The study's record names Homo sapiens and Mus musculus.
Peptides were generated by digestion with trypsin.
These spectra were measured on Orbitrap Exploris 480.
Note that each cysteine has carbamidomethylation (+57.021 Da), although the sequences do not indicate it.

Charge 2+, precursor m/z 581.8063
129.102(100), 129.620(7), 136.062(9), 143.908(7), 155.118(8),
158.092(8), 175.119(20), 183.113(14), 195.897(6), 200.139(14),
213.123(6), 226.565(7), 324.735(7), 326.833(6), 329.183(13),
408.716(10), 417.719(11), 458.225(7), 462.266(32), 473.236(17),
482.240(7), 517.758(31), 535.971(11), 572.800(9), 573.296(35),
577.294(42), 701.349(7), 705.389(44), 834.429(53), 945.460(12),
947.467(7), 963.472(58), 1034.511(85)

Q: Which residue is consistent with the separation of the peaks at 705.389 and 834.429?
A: For a gap of 129.040, the match is glutamate (E), with residue mass 129.043.

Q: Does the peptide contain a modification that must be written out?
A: No reportable modification.

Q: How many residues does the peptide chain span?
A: Residue count: 10.

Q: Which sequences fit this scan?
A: KAEEKDSLSR
How sure: 0.99
Other contenders: none close

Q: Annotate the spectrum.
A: y1-NH3 158.092; y1 175.119; b2-NH3 183.113; b2 200.139; b3 329.183; y7-H2O 2+ 408.716; y7 2+ 417.719; b4 458.225; y4 462.266; y8-H2O 2+ 473.236; y8 2+ 482.240; y9 2+ 517.758; prec-H2O 2+ 572.800; prec-NH3 2+ 573.296; y5 577.294; b6 701.349; y6 705.389; y7 834.429; y8-H2O 945.460; y8 963.472; y9 1034.511